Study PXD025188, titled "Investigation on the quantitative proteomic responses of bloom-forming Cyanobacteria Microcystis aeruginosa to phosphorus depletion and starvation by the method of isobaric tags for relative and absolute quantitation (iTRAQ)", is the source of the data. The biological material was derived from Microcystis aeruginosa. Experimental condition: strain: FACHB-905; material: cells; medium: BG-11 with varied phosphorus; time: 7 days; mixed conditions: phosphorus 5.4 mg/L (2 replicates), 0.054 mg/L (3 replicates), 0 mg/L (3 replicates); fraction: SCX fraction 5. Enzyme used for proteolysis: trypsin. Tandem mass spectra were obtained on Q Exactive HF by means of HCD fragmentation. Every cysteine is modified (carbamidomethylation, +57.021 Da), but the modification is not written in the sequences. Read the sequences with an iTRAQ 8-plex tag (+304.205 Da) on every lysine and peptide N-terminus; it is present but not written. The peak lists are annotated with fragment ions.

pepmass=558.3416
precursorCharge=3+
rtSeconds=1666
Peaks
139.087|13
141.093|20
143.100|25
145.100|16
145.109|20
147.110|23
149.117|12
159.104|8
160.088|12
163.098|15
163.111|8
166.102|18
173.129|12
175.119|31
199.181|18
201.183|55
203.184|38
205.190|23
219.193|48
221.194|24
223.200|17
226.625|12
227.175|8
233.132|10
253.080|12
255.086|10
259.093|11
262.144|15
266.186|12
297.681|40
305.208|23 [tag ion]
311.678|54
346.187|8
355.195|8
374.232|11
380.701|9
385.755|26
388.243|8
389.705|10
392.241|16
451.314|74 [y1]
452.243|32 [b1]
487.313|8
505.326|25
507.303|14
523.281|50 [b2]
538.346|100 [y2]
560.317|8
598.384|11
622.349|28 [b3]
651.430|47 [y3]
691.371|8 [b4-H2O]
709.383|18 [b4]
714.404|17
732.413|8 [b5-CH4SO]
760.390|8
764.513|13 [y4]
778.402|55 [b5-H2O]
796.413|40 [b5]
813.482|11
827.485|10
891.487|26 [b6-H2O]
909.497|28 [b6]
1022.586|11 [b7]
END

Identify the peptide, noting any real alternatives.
{"M[Oxidation]AVSSIILSK": "99%"}

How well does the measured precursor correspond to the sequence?
Theoretical m/z 558.3424; mass error -1.5 ppm.